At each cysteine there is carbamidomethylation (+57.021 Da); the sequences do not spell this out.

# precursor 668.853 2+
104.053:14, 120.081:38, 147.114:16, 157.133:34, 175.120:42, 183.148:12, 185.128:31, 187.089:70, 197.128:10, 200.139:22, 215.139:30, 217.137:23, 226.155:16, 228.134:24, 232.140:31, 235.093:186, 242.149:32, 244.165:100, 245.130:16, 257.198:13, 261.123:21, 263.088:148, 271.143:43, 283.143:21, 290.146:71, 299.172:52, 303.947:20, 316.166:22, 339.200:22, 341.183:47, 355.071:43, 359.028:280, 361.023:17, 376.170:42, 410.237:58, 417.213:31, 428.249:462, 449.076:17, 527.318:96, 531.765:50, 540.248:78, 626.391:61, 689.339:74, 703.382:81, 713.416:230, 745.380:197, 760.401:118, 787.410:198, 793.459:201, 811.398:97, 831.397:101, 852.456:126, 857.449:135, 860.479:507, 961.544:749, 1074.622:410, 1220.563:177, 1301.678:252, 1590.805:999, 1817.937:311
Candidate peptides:
1) MMLTFSVVPSPK, 0.99
Monoisotopic mass: 1335.6931 Da
Explained intensity: 43%
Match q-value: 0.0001
Source protein: Tubulin beta-1/beta-2 chain (TUBB1, P04690)
Protein positions: 163-174
Taxon: Chlamydomonas reinhardtii
Neutral mass: 1335.691 Da
Assigned peaks:
y(1)+	147.114
y(2)+	244.165
y(4)+	428.249
y(5)+	527.318
y(6)+	626.391
y(7)+	713.416
y(8)+	860.479
y(9)+	961.544
y(10)+	1074.622
b(2)+	263.088
b(3)+	376.170
y(2)-H2O+	226.155
y(4)-H2O+	410.237
a(2)+	235.093
int(VP)	197.128
int(LT)	215.139
int(ML-CO)	217.137
int(ML)	245.130
immonium M	104.053
immonium F	120.081

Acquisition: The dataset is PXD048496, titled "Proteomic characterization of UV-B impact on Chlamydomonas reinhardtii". The sample under study is from Chlamydomonas reinhardtii. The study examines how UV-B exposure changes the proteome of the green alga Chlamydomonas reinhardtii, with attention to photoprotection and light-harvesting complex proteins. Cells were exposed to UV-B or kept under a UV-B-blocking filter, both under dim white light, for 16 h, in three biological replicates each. Sample conditions: material: cells, membrane-enriched pellet; treatment: UV-B; time: 16 h; medium: High Salt Medium. Cleaved with trypsin. Which instrument? Q Exactive HF.